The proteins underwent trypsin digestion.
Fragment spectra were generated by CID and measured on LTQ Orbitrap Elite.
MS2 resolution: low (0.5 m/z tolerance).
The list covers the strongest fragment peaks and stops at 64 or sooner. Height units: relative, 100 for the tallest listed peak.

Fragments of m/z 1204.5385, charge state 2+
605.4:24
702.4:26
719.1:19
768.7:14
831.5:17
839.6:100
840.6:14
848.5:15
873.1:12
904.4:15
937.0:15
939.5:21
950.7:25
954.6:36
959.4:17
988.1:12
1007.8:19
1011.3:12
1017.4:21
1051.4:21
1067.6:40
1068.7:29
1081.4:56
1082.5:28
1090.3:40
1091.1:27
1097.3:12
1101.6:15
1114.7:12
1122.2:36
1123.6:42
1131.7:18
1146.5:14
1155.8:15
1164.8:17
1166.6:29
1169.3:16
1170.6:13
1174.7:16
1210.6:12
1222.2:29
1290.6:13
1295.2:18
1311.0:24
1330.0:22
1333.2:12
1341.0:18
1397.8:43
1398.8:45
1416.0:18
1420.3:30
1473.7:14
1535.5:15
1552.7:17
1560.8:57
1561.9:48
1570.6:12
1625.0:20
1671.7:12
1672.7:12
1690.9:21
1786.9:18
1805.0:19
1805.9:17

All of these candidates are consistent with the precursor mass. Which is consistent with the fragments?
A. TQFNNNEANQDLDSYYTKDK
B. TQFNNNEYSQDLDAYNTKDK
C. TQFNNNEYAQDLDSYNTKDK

Candidate B. Tally of matched b and y ions: 8 for A, 14 for B and 12 for C.

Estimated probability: 99%
Annotation:
b5 or y5: 605.4
b6-NH3: 702.4
b7-NH3: 831.5
y7: 839.6
y7 13C: 840.6
b7: 848.5
y8: 954.6
y9: 1067.6
y9 13C: 1068.7
y18²⁺: 1090.3
y12: 1397.8
y12 13C: 1398.8
b13-NH3: 1552.7
y13: 1560.8
y13 13C: 1561.9